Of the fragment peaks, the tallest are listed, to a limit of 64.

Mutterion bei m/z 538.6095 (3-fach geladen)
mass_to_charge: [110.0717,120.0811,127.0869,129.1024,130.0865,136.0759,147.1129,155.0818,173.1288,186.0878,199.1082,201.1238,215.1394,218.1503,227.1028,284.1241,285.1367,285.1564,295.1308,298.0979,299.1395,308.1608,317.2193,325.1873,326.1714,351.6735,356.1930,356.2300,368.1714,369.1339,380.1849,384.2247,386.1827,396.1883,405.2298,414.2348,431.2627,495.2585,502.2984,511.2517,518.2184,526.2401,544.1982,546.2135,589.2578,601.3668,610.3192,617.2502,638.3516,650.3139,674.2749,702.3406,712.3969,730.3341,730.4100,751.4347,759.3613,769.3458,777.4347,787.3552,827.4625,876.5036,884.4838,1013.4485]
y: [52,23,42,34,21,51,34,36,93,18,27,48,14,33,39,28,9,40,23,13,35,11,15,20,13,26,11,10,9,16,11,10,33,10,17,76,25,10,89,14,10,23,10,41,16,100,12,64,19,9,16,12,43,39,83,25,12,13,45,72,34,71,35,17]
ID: TFHC(+57.02)ALGPEVANVAK
Est. probability: 99%
Mods: carbamidomethylation on C4
Formula: C71H112N20O21S
Monoisotopic mass: 1612.8032 Da
Source protein: Polymeric immunoglobulin receptor (PIGR, P01833)
Protein positions: 254-268
Order not fixed by the main ion series: T1-H3
Matched peaks:
110.07  immonium H
120.08  immonium F
127.09  int GP-CO
129.10  y1-H2O
130.09  y1-NH3
147.11  y1
155.08  int GP
186.09  int AN
199.11  int PE-CO
201.12  y2-NH3
218.15  y2
227.10  int PE
284.12  int GPE
285.14  int FH
285.16  int VAN
298.10  int HC(+57.02)
308.16  int PEV-H2O
317.22  y3
326.17  int PEV
356.19  int ANVA
368.17  b3-H2O
369.13  int HC(+57.02)A
384.22  int VANV
386.18  b3
405.23  y8-H2O²⁺
414.23  y8²⁺
431.26  y4
502.30  y5
511.25  int PEVAN
518.22  a4
546.21  b4
589.26  a5
601.37  y6
610.32  int PEVANV
617.25  b5
702.34  a6
712.40  y7-H2O
730.33  b6
730.41  y7
759.36  a7
769.35  b7-H2O
787.36  b7
827.46  y8
884.48  y9
1013.45  b9

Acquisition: The sample originates from Homo sapiens. Experimental condition: material: stimulated saliva; extract: LysC and trypsin digest; method: nano-LC C18 reversed phase, Q Exactive HF, top12 DDA HCD. The technique used to fragment the peptides was HCD.